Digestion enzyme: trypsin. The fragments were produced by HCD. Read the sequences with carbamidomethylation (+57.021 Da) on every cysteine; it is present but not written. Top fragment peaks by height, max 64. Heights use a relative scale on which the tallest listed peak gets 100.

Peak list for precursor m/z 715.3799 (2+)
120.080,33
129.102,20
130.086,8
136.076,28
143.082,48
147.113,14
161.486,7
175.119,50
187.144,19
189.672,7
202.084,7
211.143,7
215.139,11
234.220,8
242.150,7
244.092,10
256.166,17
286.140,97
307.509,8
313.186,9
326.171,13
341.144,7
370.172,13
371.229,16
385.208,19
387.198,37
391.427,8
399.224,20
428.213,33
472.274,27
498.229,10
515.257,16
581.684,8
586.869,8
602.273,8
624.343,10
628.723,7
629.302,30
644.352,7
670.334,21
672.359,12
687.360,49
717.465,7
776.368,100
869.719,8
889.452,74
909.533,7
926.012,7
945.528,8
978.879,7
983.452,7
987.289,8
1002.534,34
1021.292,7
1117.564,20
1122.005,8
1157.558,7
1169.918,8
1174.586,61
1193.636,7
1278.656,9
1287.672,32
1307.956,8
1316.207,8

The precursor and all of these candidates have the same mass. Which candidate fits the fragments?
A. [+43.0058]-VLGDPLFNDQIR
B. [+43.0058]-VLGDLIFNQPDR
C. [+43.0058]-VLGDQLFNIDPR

Candidate B: [+43.0058]-VLGDLIFNQPDR.

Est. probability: 90%
Interpreted peaks: [(175.119, "y1"), (387.198, "y3"), (515.257, "y4"), (629.302, "y5"), (776.368, "y6"), (889.452, "y7"), (1002.534, "y8"), (1117.564, "y9"), (1174.586, "y10"), (1287.672, "y11"), (143.082, "b1"), (256.166, "b2"), (313.186, "b3"), (428.213, "b4"), (370.172, "y3-NH3"), (498.229, "y4-NH3"), (1157.558, "y10-NH3"), (286.140, "internal-LGD"), (341.144, "internal-QPD"), (399.224, "internal-LGDL"), (120.080, "F immonium")]